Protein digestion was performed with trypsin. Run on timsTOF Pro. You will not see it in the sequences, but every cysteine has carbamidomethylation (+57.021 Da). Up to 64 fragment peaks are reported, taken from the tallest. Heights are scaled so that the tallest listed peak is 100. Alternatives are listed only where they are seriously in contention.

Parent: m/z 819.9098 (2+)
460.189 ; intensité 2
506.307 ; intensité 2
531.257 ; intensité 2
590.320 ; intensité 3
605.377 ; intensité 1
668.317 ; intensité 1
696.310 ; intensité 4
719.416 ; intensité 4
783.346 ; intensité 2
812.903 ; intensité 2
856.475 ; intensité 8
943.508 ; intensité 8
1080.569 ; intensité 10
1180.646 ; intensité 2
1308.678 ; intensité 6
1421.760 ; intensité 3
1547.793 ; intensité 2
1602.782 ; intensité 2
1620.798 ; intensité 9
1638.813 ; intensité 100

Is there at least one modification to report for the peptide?
Nope.

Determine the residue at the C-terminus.
R (arginine).

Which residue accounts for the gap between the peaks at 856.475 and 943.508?
They sit 87.033 apart, and that matches serine (S) (residue mass 87.032).

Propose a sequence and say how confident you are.
#1 GCIEVHSHNVAFIR | firm, 99%

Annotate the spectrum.
| m/z | ion |
|---|---|
| 460.189 | b4 |
| 506.307 | y4 |
| 590.320 | y10++ |
| 605.377 | y5 |
| 668.317 | a6 |
| 696.310 | b6 |
| 719.416 | y6 |
| 783.346 | b7 |
| 856.475 | y7 |
| 943.508 | y8 |
| 1080.569 | y9 |
| 1308.678 | y11 |
| 1421.760 | y12 |
| 1638.813 | p |

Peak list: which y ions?
y4, y5, y6, y7, y8, y9, y10, y11 and y12.

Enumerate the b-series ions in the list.
b4, b6 and b7.

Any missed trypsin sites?
Missed cleavages: none.

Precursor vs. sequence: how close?
The computed m/z is 819.9121; the error is therefore -2.8 ppm.